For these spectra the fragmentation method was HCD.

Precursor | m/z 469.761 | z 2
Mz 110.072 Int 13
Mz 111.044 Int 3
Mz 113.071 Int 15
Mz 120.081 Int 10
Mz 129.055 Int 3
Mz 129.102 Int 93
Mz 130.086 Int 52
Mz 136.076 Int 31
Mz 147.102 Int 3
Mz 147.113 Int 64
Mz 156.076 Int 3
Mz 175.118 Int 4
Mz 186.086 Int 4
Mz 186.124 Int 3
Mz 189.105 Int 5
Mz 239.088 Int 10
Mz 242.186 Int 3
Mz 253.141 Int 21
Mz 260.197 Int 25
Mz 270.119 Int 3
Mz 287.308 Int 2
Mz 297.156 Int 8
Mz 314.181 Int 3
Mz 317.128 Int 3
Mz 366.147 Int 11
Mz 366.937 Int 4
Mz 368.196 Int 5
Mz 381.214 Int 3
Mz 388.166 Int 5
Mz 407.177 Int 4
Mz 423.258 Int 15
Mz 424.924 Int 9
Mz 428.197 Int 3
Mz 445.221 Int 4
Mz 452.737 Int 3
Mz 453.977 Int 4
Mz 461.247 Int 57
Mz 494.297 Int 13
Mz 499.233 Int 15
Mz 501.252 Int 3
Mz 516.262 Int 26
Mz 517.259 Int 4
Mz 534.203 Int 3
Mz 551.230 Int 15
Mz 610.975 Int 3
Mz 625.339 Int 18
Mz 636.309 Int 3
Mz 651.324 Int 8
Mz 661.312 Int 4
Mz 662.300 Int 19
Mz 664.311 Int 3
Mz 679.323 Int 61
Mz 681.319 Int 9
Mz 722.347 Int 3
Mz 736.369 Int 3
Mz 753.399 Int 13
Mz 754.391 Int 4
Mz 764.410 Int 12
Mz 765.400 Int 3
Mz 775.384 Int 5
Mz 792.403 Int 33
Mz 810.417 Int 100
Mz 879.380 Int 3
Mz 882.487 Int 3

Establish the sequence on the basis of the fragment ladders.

The neutral mass calculated from the precursor m/z 469.761 and charge 2+ is 937.507 Da.

With water plus a proton (19.018) as the starting point, the y ladder from the C-terminus reads:
y1 147.113: +128.095 = K
y2 260.197: +113.084 = L/I
y3 423.258: +163.061 = Y
y4 494.297: +71.039 = A
y5 625.339: +131.042 = M
y6 753.399: +128.060 = Q
y7 810.417: +57.018 = G
Going from the last y ion to the whole peptide (MH+): 128.10 = K

b ions in order from the N-terminus, measured from a proton (1.007):
b2 186.124: +185.117 = a gap (could be G + K, in either order)
b3 314.181: +128.057 = Q
b4 445.221: +131.040 = M
b5 516.262: +71.041 = A
b6 679.323: +163.061 = Y
b7 792.403: +113.080 = L/I
Going from the last b ion to the whole peptide (MH+ minus water): 128.10 = K

The spectrum is assigned to KGQMAYIK, calculated mass 937.506 Da. The mass differences alone cannot distinguish L from I.

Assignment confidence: 99%
Fragment annotation: 147.113 -> y1 | 260.197 -> y2 | 423.258 -> y3 | 494.297 -> y4 | 625.339 -> y5 | 753.399 -> y6 | 810.417 -> y7 | 186.124 -> b2 | 314.181 -> b3 | 445.221 -> b4 | 516.262 -> b5 | 679.323 -> b6 | 792.403 -> b7 | 129.102 -> y1-18 | 130.086 -> y1-17 | 242.186 -> y2-18 | 736.369 -> y6-17 | 297.156 -> b3-17 | 428.197 -> b4-17 | 499.233 -> b5-17 | 661.312 -> b6-18 | 662.300 -> b6-17 | 775.384 -> b7-17 | 651.324 -> a6 | 764.410 -> a7 | 461.247 -> p-17^2 | 186.086 -> internal GQ | 317.128 -> internal GQM | 366.147 -> internal MAY | 388.166 -> internal GQMA | 136.076 -> imm. Y